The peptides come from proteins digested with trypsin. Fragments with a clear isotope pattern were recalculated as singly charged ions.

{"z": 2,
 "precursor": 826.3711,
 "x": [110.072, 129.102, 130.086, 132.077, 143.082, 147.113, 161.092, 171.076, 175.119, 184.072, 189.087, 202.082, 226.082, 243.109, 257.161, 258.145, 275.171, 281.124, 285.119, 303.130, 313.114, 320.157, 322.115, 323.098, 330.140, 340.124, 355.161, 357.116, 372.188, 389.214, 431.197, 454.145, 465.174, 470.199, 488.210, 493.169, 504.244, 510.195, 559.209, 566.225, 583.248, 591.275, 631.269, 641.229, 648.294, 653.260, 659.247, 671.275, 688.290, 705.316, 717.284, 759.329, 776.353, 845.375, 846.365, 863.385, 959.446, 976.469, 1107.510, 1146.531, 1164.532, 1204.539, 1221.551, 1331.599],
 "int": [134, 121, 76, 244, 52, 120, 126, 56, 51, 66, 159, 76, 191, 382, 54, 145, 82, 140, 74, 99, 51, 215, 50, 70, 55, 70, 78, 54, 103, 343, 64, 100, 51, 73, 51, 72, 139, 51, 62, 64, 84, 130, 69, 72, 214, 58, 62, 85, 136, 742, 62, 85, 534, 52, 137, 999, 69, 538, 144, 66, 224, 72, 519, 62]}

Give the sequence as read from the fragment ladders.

Precursor m/z 826.3711, charge 2+, neutral mass 1650.728 Da.

The y ions, taken from the C-terminus, build up from water plus a proton (19.018):
y1 147.113: +128.095 = K
y2 275.171: +128.058 = Q
y3 389.214: +114.043 = N
y4 504.244: +115.030 = D
y5 591.275: +87.031 = S
y6 648.294: +57.019 = G
y7 705.316: +57.022 = G
y8 776.353: +71.037 = A
y9 863.385: +87.032 = S
y10 976.469: +113.084 = L/I
y11 1107.510: +131.041 = M
y12 1164.532: +57.022 = G
y13 1221.551: +57.019 = G
Subtract the last y ion from the whole peptide (MH+): 430.18 = an open gap

b ladder (N-terminus first), start = proton (1.007):
b2 189.087: +188.080 = a gap that could be G + M, or S + T
b3 303.130: +114.043 = N
b5 488.210: +185.080 = a gap that could be A + N, or G + Q

The complement of y 1221.551 lies 128.06 from b 303.130: Q

From these steps alone: <gap 188.080>NQGGMLSAGGSDNQK. L is written for L/I.

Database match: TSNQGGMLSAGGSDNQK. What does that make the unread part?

TS weighs 188.080, for the gap of 188.080.
Its calculated mass is 1650.727 Da, and the precursor gives 1650.728.

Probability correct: 99%
Ions assigned: 863.385 y9; 705.316 y7; 976.469 y10; 776.353 y8; 1221.551 y13; 243.109 int(NQ); 389.214 y3; 1164.532 y12; 648.294 y6; 189.087 b2; 258.145 y2-NH3; 1107.510 y11; 504.244 y4; 846.365 y9-NH3; 688.290 y7-NH3; 591.275 y5; 161.092 a2; 129.102 y1-H2O; 147.113 y1; 372.188 y3-NH3; 303.130 b3; 759.329 y8-NH3; 275.171 y2; 202.082 int(SN); 130.086 y1-NH3; 285.119 b3-H2O; 470.199 b5-H2O; 959.446 y10-NH3; 631.269 y6-NH3; 1146.531 y12-H2O; 184.072 int(SN-H2O); 659.247 b7-NH3; 1331.599 y14-H2O; 171.076 b2-H2O; 330.140 int(SNQ); 257.161 y2-H2O; 845.375 y9-H2O; 488.210 b5